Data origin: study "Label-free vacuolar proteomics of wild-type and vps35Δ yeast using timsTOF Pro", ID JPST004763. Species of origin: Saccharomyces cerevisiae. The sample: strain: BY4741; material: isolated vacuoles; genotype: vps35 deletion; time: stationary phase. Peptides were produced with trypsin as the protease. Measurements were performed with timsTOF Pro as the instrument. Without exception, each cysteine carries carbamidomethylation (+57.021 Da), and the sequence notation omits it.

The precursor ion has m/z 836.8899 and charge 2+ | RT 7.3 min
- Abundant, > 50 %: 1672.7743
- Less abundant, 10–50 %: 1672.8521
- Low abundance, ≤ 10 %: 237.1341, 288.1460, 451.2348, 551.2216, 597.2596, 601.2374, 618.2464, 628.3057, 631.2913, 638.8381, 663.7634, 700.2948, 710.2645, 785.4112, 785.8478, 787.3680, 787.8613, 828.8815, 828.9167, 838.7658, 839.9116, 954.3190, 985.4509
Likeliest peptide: VHSGSEQLANASEDTK (confidence 60%); alternatively something unlisted (confidence 40%)
Precursor neutral mass: 1671.765 Da
Peak labels:
  237.1341 b2
  597.2596 b6
  787.3680 y15++
  1672.7743 p